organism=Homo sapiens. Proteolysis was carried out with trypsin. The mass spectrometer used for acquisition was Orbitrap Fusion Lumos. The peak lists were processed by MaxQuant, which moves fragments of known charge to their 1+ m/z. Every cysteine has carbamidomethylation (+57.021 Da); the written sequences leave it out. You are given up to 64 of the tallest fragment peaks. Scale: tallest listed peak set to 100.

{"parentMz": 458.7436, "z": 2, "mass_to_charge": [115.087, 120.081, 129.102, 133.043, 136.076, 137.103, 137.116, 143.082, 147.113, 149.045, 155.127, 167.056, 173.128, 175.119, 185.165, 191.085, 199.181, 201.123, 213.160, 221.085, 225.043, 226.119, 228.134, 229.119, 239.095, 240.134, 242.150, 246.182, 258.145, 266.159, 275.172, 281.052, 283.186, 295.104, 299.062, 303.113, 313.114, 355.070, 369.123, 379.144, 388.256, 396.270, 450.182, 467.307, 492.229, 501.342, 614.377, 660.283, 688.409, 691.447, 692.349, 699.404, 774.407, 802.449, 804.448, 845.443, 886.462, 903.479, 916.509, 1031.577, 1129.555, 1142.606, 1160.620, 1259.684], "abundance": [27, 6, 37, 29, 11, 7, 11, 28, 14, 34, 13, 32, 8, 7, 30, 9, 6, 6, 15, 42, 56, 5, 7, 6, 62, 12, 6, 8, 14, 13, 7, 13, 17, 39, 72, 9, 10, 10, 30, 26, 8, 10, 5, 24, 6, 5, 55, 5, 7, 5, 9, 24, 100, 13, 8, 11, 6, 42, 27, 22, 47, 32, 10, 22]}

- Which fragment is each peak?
  155.127 is y1+ +K(+8.01) | 283.186 is y2+ +Q | 396.270 is y3+ +I | 467.307 is y4+ +A | 614.377 is y5+ +F | 774.407 is y6+ +C | 845.443 is y7+ +A | 143.082 is b2+ +AA | 303.113 is b3+ +C | 450.182 is b4+ +F | 137.116 is y1-H2O+ | 266.159 is y2-NH3+ | 115.087 is a2+ | 379.144 is int. ACF | 492.229 is int. CFAI | 120.081 is immonium F | 133.043 is immonium C(cam)

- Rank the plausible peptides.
  AACFAIQK(+8.01)
Chance of being right: 99%

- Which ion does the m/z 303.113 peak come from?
  Ion: b3+. m/z: 303.113. Corresponds to the first 3 residues (AAC), charge 1+.

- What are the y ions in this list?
  y1, y2, y3, y4, y5, y6 and y7.